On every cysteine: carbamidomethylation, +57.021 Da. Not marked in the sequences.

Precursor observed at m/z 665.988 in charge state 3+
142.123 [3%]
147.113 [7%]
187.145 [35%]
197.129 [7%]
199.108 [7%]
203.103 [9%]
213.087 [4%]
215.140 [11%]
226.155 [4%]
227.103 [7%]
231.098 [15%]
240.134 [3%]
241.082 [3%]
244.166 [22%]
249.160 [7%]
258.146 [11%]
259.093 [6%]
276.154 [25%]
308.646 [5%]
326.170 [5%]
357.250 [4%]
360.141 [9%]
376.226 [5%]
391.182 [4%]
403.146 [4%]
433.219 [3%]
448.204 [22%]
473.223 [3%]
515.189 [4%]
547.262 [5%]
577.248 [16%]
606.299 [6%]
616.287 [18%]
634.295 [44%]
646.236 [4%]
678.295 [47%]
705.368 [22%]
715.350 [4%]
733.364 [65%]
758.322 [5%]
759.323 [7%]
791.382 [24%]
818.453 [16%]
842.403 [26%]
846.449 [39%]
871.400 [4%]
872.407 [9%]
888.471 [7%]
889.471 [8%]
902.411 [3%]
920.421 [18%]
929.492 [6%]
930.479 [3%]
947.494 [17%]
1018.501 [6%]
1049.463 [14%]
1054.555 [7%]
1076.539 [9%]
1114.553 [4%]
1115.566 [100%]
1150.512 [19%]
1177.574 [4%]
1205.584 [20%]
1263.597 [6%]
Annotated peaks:
b6: 733.364
y6: 678.295
b5: 634.295
b7: 846.449
internal IT-CO: 187.145
y2: 276.154
y7: 791.382
a6: 705.368
y4: 448.204
b10: 1205.584
y10: 1150.512
y8: 920.421
b5-H2O: 616.287
b8: 947.494
y5: 577.248
a7: 818.453
internal TE: 231.098
y9: 1049.463
y2-H2O: 258.146
internal IT: 215.140
b9: 1076.539
internal TEE: 360.141
internal TE-CO: 203.103
y1: 147.113
internal IT-H2O: 197.129
y11: 1263.597
internal EE: 259.093
b8-H2O: 929.492
a5: 606.299
b4: 547.262
b5-H2O(2+): 308.646
internal TE-H2O: 213.087
y3: 391.182
b6-H2O: 715.350
internal TEGD: 403.146
internal ITEE: 473.223
b8-NH3: 930.479
b3: 433.219
internal EE-H2O: 241.082
y8-H2O: 902.411
Leading candidate: RFENSVITEEITEGDEK
Certainty: near certain
Calculated mass: 1994.9433 Da | Backbone bonds with an ion: 14 of 16 | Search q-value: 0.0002 | Protein match: Biotin carboxylase (SMACR_09567, A0A8S8ZG96) | Position in protein: 1693-1709 | Measured neutral mass: 1994.942 Da

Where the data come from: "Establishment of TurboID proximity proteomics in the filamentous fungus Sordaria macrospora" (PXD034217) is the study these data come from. The sample under study is from Sordaria macrospora. Conditions of this sample: material: mycelium; medium: Sordaria Westergaard's medium with 50 nM biotin and 40 mg/L arginine; time: 4 days growth; treatment: biotin boost 10 µM, 30 min; extract: biotin affinity purification (Strep-Tactin). Protease: trypsin. Instrument | Q Exactive HF. Processing: isotope clusters collapsed and converted to charge 1; other peaks left as measured.